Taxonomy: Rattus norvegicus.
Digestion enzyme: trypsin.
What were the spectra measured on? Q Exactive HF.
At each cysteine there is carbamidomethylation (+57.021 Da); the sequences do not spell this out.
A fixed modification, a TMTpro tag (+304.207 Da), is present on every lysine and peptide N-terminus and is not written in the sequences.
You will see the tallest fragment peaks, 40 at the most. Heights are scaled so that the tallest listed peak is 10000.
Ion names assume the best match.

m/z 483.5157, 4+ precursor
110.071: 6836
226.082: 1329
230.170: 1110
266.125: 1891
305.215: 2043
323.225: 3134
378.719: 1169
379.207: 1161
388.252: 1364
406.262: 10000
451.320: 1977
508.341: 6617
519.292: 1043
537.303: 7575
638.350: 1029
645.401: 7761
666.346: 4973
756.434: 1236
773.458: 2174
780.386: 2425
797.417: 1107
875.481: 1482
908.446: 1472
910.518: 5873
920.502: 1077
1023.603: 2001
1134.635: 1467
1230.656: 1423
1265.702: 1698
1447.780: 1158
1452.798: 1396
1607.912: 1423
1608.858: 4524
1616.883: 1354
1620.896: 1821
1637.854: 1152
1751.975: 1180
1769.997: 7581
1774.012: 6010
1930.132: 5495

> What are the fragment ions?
[(451.32, "y1"), (508.34, "y2"), (645.40, "y3"), (773.46, "y4"), (910.52, "y5"), (1023.60, "y6"), (1265.70, "y8"), (406.26, "b1"), (537.30, "b2"), (666.35, "b3"), (780.39, "b4"), (908.45, "b5"), (756.43, "y4-NH3"), (378.72, "y4-NH3^2"), (1134.64, "y7-NH3"), (519.29, "b2-H2O"), (638.35, "a3"), (266.13, "internal HQ"), (379.21, "internal QIH"), (110.07, "imm(H)"), (305.22, "tag ion")]

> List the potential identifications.
TMENQIHQHGK - 0.99

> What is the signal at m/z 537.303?
The signal at m/z 537.303 is annotated b2: the first 2 residues (TM), charge 1+.